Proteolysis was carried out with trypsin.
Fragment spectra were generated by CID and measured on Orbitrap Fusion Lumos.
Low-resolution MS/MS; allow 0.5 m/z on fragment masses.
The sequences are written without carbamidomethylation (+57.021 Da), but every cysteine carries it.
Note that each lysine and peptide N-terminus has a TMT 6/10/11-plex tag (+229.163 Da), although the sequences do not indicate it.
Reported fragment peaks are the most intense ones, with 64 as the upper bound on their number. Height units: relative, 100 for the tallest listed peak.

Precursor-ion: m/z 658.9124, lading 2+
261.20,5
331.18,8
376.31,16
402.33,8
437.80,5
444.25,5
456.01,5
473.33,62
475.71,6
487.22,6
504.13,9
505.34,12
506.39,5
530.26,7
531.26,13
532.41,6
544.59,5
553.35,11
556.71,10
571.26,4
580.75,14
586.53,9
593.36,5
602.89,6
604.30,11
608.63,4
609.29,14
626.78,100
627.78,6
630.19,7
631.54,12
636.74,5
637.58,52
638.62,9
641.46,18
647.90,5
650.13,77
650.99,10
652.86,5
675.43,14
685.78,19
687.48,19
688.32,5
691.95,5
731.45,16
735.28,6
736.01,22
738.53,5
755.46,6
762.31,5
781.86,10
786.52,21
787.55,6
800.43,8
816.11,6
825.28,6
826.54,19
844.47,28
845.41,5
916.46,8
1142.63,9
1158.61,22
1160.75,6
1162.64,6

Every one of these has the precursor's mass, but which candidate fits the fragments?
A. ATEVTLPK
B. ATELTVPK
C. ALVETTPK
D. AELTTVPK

A, which is ATEVTLPK.

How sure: 99%
Explained peaks: 376.31 -> y1; 402.33 -> b2; 473.33 -> y2; 531.26 -> b3; 532.41 -> b3 M+1; 586.53 -> y3; 650.13 -> precursor-H2O++; 687.48 -> y4; 688.32 -> y4 M+1; 731.45 -> b5; 786.52 -> y5; 787.55 -> y5 M+1; 826.54 -> b6-H2O; 844.47 -> b6; 845.41 -> b6 M+1